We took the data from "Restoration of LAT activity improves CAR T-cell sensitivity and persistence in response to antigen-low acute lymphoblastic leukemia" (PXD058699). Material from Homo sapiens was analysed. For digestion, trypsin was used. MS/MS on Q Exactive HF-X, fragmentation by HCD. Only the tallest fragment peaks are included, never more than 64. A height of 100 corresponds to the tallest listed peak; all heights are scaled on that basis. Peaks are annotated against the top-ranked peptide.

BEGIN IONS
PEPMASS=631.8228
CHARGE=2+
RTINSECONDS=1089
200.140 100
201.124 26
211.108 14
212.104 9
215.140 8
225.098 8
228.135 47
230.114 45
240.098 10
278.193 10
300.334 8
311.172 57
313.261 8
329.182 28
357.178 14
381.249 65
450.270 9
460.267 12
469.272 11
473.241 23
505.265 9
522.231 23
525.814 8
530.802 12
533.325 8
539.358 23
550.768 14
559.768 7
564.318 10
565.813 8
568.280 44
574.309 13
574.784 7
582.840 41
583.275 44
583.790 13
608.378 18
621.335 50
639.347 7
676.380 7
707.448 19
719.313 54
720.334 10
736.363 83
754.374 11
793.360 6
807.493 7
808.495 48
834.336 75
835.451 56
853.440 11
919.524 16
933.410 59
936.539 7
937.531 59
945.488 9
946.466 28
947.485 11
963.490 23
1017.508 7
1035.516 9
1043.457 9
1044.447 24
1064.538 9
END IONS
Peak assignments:
m/z 200.140: a2
m/z 211.108: b2-NH3
m/z 228.135: b2
m/z 313.261: y2
m/z 329.182: a3
m/z 357.178: b3
m/z 469.272: y8-H3PO4^2
m/z 525.814: y9-H3PO4^2
m/z 539.358: y4
m/z 582.840: p-H3PO4^2
m/z 608.378: y5-H3PO4
m/z 707.448: y6-H3PO4
m/z 808.495: y7-H3PO4
m/z 937.531: y8-H3PO4
m/z 1017.508: y8-H2O
m/z 1035.516: y8
Putative IDs:
#1 NLETVS[Phospho]PER[Label:13C(6)]K[Label:2H(4)] 99%
Modified residues: phosphorylation on S6, a heavy SILAC label on R9 and a SILAC label on K10; Molecular formula: C43[13C]6H82[2H]4N15O21P; Calculated mass: 1261.6313 Da; Mass error: -0.2 ppm; Species: Homo sapiens; Order not fixed by the main ion series: N1-L2, T4-S6, P7-E8, R9-K10